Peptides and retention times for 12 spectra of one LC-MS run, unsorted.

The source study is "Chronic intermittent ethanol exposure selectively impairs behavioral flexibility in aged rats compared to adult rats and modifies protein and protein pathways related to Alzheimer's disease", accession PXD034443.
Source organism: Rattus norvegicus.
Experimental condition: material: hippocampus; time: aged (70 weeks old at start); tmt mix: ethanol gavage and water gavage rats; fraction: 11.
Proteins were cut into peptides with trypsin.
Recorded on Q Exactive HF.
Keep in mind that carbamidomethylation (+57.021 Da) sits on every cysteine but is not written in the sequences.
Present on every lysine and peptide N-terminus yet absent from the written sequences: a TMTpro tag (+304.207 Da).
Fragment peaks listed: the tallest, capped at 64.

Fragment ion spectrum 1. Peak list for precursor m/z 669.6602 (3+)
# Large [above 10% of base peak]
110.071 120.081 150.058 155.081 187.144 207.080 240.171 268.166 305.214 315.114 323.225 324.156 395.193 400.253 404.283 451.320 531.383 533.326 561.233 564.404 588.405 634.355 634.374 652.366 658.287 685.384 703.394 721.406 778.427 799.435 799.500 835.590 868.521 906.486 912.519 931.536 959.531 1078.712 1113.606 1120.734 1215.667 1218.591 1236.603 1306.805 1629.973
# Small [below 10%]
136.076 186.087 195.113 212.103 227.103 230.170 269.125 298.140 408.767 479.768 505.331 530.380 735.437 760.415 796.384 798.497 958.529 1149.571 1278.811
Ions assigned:
mz,ion
150.058,y1
207.080,y2
561.233,y6
658.287,y7
533.326,b2
634.374,b3
721.406,b4
778.427,b5
906.486,b6
1149.571,b8
1236.603,b9
703.394,b4-H2O
760.415,b5-H2O
1218.591,b9-H2O
505.331,a2
186.087,internal AGG
298.140,internal PEA
324.156,internal PPE
395.193,internal PPEA
305.214,intact tag
Call: LDTSGQQDSLPPEAGGM (99%)
RT: 75.1 min

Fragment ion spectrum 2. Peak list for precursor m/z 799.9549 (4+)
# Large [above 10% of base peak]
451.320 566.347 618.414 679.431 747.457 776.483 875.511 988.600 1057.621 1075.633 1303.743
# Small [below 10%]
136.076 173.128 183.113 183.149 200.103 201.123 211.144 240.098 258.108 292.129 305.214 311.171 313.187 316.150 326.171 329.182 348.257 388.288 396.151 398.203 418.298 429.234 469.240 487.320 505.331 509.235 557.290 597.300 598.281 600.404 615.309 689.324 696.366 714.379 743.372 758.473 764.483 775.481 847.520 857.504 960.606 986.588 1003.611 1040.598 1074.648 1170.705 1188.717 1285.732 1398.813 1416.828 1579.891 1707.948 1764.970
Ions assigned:
mz,ion
451.320,y1
566.347,y2
679.431,y3
776.483,y4
1003.611,y6
1074.648,y7
418.298,b1
505.331,b2
618.414,b3
747.457,b4
875.511,b5
988.600,b6
1075.633,b7
1188.717,b8
1303.743,b9
1416.828,b10
1579.891,b11
1707.948,b12
1764.970,b13
758.473,y4-H2O
986.588,y6-NH3
487.320,b2-H2O
600.404,b3-H2O
857.504,b5-H2O
1057.621,b7-H2O
1170.705,b8-H2O
1285.732,b9-H2O
1398.813,b10-H2O
847.520,a5
960.606,a6
173.128,internal SL-CO
183.113,internal SL-H2O
183.149,internal PL-CO
200.103,internal AQ
201.123,internal SL
211.144,internal PL
240.098,internal EQ-H2O
258.108,internal EQ
292.129,internal YQ
311.171,internal QLS-H2O
313.187,internal LAQ
316.150,internal SLD
326.171,internal PLD
329.182,internal QLS
429.234,internal LSLD
136.076,Y immonium
305.214,intact tag
Call: LSLEQLSLDLYQGTGSLAQVPLDK (99%)
RT: 104.2 min

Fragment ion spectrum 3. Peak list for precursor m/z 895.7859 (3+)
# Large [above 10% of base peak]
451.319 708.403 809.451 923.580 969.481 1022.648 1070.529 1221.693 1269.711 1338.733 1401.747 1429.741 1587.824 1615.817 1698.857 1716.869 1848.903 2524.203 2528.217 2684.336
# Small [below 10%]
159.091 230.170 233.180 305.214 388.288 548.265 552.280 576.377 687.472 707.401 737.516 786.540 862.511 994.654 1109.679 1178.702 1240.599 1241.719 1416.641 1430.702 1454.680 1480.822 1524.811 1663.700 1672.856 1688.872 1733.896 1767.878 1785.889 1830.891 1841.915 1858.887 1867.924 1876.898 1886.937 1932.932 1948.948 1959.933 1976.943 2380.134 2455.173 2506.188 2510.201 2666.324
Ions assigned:
mz,ion
451.319,y1
708.403,y3
809.451,y4
969.481,y5
1070.529,y6
1416.641,y8
1663.700,y10
737.516,b1
923.580,b3
1022.648,b4
1109.679,b5
1269.711,b6
1429.741,b7
1615.817,b8
1716.869,b9
1876.898,b10
1698.857,b9-H2O
1858.887,b10-H2O
1959.933,b11-H2O
994.654,a4
1241.719,a6
1401.747,a7
1587.824,a8
1688.872,a9
1848.903,a10
159.091,W immonium
305.214,intact tag
Call: KGEVSCCWTCTPCK (99%)
RT: 48.9 min

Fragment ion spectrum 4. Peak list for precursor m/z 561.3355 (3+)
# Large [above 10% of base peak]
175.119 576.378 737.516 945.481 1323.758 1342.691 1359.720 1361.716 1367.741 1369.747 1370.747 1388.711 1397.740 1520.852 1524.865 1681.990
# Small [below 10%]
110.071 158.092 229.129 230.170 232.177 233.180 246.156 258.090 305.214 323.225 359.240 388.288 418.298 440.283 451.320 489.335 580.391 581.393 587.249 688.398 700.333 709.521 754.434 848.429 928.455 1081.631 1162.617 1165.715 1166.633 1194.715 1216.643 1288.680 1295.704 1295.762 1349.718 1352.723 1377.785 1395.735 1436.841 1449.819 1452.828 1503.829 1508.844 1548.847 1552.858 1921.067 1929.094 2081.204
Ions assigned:
mz,ion
175.119,y1
246.156,y2
359.240,y3
688.398,y6
848.429,y7
945.481,y8
737.516,b1
1081.631,b4
1194.715,b5
1323.758,b6
1436.841,b7
158.092,y1-NH3
229.129,y2-NH3
928.455,y8-NH3
709.521,a1
1295.762,a6
1681.990,precursor
587.249,internal PCSLE
700.333,internal PCSLEI
305.214,intact tag
Call: KPCSLEIAR (99%)
RT: 41.9 min

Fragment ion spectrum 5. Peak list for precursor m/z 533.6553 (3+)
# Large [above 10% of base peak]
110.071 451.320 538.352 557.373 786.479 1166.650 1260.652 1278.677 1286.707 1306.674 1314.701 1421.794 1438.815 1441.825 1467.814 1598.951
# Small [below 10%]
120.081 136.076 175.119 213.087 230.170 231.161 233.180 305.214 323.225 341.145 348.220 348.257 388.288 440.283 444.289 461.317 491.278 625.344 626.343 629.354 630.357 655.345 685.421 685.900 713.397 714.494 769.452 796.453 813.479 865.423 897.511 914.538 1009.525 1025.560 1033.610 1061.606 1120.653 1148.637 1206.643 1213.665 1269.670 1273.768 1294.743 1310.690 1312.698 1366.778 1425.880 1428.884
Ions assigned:
mz,ion
451.320,y1
538.352,y2
685.421,y3
813.479,y4
1025.560,y6
461.317,b1
231.161,b1++
786.479,b4
914.538,b5
1061.606,b6
1148.637,b7
796.453,y4-NH3
557.373,b2-NH3
769.452,b4-NH3
897.511,b5-NH3
1033.610,a6
1598.951,precursor
341.145,internal PDQ
120.081,F immonium
305.214,intact tag
Call: RLPDQFSK (99%)
RT: 45.0 min

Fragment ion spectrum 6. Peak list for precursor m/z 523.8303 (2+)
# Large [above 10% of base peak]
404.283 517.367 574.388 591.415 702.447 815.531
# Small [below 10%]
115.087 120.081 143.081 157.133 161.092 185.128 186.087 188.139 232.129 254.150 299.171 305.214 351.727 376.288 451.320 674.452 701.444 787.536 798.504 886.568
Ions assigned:
mz,ion
161.092,y2
232.129,y3
404.283,b1
517.367,b2
574.388,b3
702.447,b4
815.531,b5
886.568,b6
143.081,y2-H2O
798.504,b5-NH3
376.288,a1
674.452,a4
787.536,a5
157.133,internal LA-CO
185.128,internal LA
186.087,internal GQ
299.171,internal LGQ
305.214,intact tag
Call: VLGQLAAA (99%)
RT: 80.6 min

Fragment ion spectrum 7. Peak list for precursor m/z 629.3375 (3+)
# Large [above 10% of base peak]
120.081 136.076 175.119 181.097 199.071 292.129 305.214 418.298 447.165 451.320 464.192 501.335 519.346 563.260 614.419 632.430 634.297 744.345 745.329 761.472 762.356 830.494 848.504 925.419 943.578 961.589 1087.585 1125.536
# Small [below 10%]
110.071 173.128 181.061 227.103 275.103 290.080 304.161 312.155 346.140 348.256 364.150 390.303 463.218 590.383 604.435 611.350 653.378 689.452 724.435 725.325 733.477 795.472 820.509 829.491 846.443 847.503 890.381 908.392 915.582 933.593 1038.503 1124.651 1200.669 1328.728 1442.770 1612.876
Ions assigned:
mz,ion
175.119,y1
304.161,y2
464.192,y3
563.260,y4
634.297,y5
762.356,y6
925.419,y7
463.218,y7++
1038.503,y8
1125.536,y9
418.298,b1
519.346,b2
632.430,b3
761.472,b4
848.504,b5
961.589,b6
1124.651,b7
447.165,y3-NH3
744.345,y6-H2O
745.329,y6-NH3
908.392,y7-NH3
501.335,b2-H2O
614.419,b3-H2O
830.494,b5-H2O
943.578,b6-H2O
390.303,a1
604.435,a3
733.477,a4
820.509,a5
933.593,a6
290.080,internal CE
292.129,internal YQ
136.076,Y immonium
305.214,intact tag
Call: LTLESLYQAVCER (99%)
RT: 92.3 min

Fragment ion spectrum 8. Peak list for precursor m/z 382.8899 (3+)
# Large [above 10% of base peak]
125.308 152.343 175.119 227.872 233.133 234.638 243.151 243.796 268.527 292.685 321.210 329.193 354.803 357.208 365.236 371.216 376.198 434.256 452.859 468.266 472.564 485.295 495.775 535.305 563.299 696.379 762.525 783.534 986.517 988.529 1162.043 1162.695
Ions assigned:
mz,ion
175.119,y1
485.295,y4
243.151,y4++
292.685,y5++
357.208,y6++
434.256,b1
563.299,b2
371.216,y3-NH3
468.266,y4-NH3
234.638,y4-NH3++
696.379,y6-NH3
535.305,a2
Call: EEVPGRR (99%)
RT: 21.9 min

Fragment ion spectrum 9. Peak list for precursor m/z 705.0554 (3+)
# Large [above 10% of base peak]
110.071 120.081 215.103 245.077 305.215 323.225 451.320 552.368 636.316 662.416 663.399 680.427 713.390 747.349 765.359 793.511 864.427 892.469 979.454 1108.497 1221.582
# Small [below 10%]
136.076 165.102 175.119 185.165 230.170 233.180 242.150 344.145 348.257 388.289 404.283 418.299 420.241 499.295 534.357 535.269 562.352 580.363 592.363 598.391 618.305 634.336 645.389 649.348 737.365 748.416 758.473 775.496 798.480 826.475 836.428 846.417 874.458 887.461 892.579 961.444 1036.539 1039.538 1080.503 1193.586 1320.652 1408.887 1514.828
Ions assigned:
mz,ion
451.320,y1
552.368,y2
680.427,y3
793.511,y4
892.579,y5
420.241,b1
535.269,b2
636.316,b3
765.359,b4
864.427,b5
979.454,b6
1108.497,b7
1221.582,b8
1320.652,b9
534.357,y2-H2O
662.416,y3-H2O
663.399,y3-NH3
775.496,y4-H2O
618.305,b3-H2O
747.349,b4-H2O
846.417,b5-H2O
961.444,b6-H2O
737.365,a4
836.428,a5
1080.503,a7
1193.586,a8
215.103,internal VD
242.150,internal LQ
245.077,internal DE
344.145,internal EVD
305.215,intact tag
Call: DDTEVDELVLQTK (99%)
RT: 78.4 min

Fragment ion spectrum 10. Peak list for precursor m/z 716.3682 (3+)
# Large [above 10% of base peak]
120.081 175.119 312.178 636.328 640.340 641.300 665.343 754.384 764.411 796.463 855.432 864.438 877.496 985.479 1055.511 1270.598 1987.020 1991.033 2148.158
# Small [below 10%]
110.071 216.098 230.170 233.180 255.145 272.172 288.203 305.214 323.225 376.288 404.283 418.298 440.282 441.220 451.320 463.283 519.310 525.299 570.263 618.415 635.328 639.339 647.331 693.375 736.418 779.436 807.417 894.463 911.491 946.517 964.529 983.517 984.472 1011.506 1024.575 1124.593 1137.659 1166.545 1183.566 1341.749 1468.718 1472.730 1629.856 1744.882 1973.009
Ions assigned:
mz,ion
175.119,y1
312.178,y2
441.220,y3
570.263,y4
641.300,y5
754.384,y6
855.432,y7
984.472,y8
1055.511,y9
1183.566,y10
1270.598,y11
463.283,b2
665.343,b4
764.411,b5
877.496,b6
964.529,b7
1166.545,y10-NH3
647.331,b4-H2O
946.517,b7-H2O
736.418,a5
216.098,internal SQ
110.071,H immonium
305.214,intact tag
Call: GTSDVLSQAETLAEEHR (99%)
RT: 65.2 min

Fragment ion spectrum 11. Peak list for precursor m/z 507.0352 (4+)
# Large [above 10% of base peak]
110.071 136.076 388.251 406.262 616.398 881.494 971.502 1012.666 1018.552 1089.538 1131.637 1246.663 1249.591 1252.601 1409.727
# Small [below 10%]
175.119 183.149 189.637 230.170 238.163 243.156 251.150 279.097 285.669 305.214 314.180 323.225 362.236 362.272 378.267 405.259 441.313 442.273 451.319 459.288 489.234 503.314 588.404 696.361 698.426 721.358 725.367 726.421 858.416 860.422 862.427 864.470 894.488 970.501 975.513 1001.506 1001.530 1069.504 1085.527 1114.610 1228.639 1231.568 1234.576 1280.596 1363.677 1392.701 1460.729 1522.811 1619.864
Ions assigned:
mz,ion
175.119,y1
881.494,y4
1018.552,y5
1131.637,y6
1246.663,y7
1409.727,y8
1522.811,y9
1619.864,y10
406.262,b1
503.314,b2
616.398,b3
894.488,b5
864.470,y4-NH3
1001.530,y5-NH3
1114.610,y6-NH3
1392.701,y8-NH3
696.361,y8-H2O++
378.267,a1
588.404,a3
251.150,internal LH
279.097,internal YD
489.234,internal PIYD
110.071,H immonium
136.076,Y immonium
305.214,intact tag
Call: TPIYDLHCNKR (99%)
RT: 37.0 min

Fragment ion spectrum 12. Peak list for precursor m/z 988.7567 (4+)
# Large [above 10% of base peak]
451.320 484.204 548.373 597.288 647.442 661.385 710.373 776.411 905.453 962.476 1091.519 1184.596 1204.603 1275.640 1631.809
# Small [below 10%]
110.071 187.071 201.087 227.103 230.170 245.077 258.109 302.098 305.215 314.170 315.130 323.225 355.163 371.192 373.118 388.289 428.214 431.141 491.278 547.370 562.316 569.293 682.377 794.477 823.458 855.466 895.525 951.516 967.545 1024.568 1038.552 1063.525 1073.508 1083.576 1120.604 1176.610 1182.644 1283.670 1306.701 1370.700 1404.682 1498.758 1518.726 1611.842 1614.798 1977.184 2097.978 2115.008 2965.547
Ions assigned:
mz,ion
451.320,y1
548.373,y2
647.442,y3
794.477,y4
895.525,y5
1024.568,y6
1184.596,y7
1283.670,y8
1370.700,y9
1498.758,y10
1611.842,y11
491.278,b2
562.316,b3
661.385,b4
776.411,b5
905.453,b6
962.476,b7
1091.519,b8
1204.603,b9
1275.640,b10
1404.682,b11
1518.726,b12
1631.809,b13
2115.008,b17
1120.604,y7-CH4SO
1306.701,y9-CH4SO
1073.508,b8-H2O
2097.978,b17-NH3
1063.525,a8
1176.610,a9
187.071,internal EG
201.087,internal EA
227.103,internal PE
245.077,internal DE
258.109,internal EQ
302.098,internal DEG
314.170,internal EIA
315.130,internal AEN
355.163,internal PEQ
371.192,internal QEI
428.214,internal IAEN
431.141,internal DEGE
484.204,internal PEQE
597.288,internal PEQEI
710.373,internal PEQEIL
305.215,intact tag
Call: GEAVDEGEIAENLPEQEILIQSVCETM(ox)VPK (99%)
RT: 94.3 min